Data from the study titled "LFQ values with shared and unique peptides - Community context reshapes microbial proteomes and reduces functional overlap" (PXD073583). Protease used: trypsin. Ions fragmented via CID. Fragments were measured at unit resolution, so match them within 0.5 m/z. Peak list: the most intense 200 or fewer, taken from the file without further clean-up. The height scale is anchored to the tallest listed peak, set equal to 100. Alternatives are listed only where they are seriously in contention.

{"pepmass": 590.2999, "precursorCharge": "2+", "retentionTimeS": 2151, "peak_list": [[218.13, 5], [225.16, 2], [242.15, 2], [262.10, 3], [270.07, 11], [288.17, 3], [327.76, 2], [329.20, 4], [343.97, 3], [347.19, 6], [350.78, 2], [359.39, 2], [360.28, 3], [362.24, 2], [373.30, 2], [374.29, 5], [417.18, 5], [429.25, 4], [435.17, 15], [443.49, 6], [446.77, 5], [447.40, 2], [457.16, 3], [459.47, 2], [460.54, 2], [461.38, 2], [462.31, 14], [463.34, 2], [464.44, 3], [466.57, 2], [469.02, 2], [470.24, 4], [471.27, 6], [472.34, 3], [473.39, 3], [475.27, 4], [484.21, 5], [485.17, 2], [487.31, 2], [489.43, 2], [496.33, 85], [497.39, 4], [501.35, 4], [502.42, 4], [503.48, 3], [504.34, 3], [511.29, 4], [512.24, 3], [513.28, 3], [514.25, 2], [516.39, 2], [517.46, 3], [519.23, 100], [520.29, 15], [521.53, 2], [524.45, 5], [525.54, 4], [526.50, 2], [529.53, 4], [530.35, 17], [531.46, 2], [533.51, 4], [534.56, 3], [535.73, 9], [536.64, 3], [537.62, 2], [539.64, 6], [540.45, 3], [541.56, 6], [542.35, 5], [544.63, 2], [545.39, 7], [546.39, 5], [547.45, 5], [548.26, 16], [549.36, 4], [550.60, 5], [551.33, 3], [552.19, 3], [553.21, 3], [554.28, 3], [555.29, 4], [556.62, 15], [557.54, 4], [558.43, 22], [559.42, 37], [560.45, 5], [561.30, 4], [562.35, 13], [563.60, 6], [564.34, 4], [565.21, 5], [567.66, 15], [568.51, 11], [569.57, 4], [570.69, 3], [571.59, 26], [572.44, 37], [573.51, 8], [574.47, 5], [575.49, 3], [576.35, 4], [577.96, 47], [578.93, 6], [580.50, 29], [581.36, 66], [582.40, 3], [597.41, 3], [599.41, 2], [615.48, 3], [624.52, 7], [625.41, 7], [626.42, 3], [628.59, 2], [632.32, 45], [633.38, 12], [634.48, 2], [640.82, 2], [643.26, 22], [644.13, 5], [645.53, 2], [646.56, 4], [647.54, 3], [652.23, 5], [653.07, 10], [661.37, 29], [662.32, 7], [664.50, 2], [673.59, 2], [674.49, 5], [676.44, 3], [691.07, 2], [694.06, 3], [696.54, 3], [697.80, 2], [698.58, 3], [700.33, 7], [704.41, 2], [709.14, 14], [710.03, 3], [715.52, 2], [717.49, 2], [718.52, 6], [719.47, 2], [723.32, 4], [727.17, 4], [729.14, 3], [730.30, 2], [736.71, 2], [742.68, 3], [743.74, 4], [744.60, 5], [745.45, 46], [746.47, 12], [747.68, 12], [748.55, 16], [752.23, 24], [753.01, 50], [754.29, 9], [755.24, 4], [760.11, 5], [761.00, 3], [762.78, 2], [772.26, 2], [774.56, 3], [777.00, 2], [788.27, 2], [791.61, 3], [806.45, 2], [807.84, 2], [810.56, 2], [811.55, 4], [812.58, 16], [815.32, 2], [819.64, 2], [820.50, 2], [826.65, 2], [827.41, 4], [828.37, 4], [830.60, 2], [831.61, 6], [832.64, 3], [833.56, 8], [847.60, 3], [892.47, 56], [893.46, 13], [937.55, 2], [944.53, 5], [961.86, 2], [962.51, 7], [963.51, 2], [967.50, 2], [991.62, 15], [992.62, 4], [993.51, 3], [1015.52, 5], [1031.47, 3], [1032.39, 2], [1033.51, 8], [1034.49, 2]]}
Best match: TSVM[Oxidation]LIGDEAK
Reliability: 99%
Theoretical neutral mass: 1178.5853 Da
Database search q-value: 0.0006
Protein match: Alanine--tRNA ligase (alaS, A0A1M5ZIY5)
Position in protein: 284-294
Species: Butyrivibrio fibrisolvens
Stretches of unproven order: T1-S2
Fragment assignments:
* 218.13 = y2
* 270.07 = b3-H2O
* 288.17 = b3
* 347.19 = y3
* 417.18 = b4-H2O
* 435.17 = b4
* 462.31 = y4
* 463.34 = y4 13C
* 496.33 = y9++
* 519.23 = y5
* 520.29 = y5 13C
* 530.35 = b5-H2O
* 531.46 = b5-H2O 13C
* 548.26 = b5
* 549.36 = b5 13C
* 581.36 = precursor-H2O++
* 632.32 = y6
* 633.38 = y6 13C
* 643.26 = b6-H2O
* 644.13 = b6-H2O 13C
* 661.37 = b6
* 662.32 = b6 13C
* 700.33 = b7-H2O
* 745.45 = y7
* 746.47 = y7 13C
* 892.47 = y8
* 893.46 = y8 13C
* 962.51 = b9
* 963.51 = b9 13C
* 991.62 = y9
* 992.62 = y9 13C
* 1015.52 = b10-H2O
* 1033.51 = b10
* 1034.49 = b10 13C